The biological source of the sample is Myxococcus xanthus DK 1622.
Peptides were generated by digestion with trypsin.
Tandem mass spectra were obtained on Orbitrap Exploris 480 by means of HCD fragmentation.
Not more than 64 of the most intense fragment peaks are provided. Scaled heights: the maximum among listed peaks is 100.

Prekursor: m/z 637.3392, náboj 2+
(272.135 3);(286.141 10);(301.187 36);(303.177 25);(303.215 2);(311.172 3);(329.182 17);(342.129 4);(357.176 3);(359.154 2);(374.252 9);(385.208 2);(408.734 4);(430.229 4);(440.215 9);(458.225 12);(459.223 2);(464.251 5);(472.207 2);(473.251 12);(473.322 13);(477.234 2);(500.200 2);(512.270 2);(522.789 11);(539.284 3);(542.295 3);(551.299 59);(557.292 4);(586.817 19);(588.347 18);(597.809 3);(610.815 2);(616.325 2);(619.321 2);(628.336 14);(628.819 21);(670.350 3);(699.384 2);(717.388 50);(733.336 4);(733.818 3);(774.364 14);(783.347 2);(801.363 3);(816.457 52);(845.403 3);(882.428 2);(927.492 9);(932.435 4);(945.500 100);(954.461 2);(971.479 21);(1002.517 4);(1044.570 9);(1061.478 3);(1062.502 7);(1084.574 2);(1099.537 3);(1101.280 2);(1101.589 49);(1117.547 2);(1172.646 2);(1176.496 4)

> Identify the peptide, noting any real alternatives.
TAGVEVEDVAKR (99%)

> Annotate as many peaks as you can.
945.500: y8, 551.299: y10²⁺, 816.457: y7, 717.388: y6, 1101.589: y10, 301.187: a4, 586.817: y11²⁺, 588.347: y5, 329.182: b4, 628.336: precursor-H2O²⁺, 473.322: y4, 473.251: y8²⁺, 458.225: b5, 522.789: y9²⁺, 286.141: int GVE, 927.492: y8-H2O, 1044.570: y9, 374.252: y3, 440.215: b5-H2O, 464.251: y8-H2O²⁺, 408.734: y7²⁺, 430.229: a5, 557.292: b6, 542.295: y10-H2O²⁺, 539.284: b6-H2O, 311.172: b4-H2O, 357.176: int AGVE, 801.363: b8, 303.215: y2, 385.208: int GVEV, 699.384: y6-H2O, 783.347: b8-H2O, 1084.574: y10-NH3, 882.428: b9-H2O

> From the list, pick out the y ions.
y2, y3, y4, y5, y6, y7, y8, y9, y10 and y11.